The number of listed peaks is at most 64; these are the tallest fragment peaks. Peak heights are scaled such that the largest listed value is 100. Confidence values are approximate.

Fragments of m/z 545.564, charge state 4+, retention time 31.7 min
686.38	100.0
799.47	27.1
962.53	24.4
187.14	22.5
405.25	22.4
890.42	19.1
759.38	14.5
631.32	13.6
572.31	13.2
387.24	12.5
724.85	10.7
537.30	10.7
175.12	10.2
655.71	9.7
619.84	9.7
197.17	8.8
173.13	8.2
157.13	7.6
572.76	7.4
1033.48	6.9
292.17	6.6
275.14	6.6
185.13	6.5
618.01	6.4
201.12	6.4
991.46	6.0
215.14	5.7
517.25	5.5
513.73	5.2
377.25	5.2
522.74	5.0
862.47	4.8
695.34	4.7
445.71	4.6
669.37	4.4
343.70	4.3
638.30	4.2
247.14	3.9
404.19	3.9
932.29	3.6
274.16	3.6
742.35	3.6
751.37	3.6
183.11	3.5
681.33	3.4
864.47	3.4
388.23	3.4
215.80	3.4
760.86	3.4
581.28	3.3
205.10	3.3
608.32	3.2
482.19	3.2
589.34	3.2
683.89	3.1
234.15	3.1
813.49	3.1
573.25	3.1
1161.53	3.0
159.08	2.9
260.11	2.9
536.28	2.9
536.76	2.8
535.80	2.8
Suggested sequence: TIIKEEVKPAQEIKPAQEK
Probability: 90%
Mods: none
Elemental formula: C97H167N25O31
Monoisotopic mass: 2178.2260 Da
Cleavages seen: 8 of 18
Protein: ATP-dependent Clp protease ATP-binding subunit clpA homolog (clpC, D1J7B8)
Protein positions: 849-867
Taxon: Ectocarpus siliculosus
Neutral mass: 2178.227 Da
Matched peaks:
- a2, 187.14
- b2, 215.14
- y9²⁺, 535.80
- y5, 572.31
- y16³⁺, 618.01
- y11²⁺, 619.84
- y17³⁺, 655.71
- b12²⁺, 683.89
- b7, 813.49
- y15²⁺, 862.47

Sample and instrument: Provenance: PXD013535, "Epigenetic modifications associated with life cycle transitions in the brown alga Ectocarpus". Sampled organism(s): Ectocarpus siliculosus. The study surveys histone post-translational modifications in the brown alga Ectocarpus by mass spectrometry of gel-purified histones. It combines this census with ChIP-seq and RNA-seq of sporophyte and gametophyte generations to relate histone marks to generation-biased gene expression. The deposited runs are identification runs. Experimental condition: strain: Ec32; material: histones from isolated nuclei; extract: acid-extracted histones, SDS-PAGE gel band, protease digest. The protease here was trypsin. These are HCD spectra acquired on Q Exactive HF-X.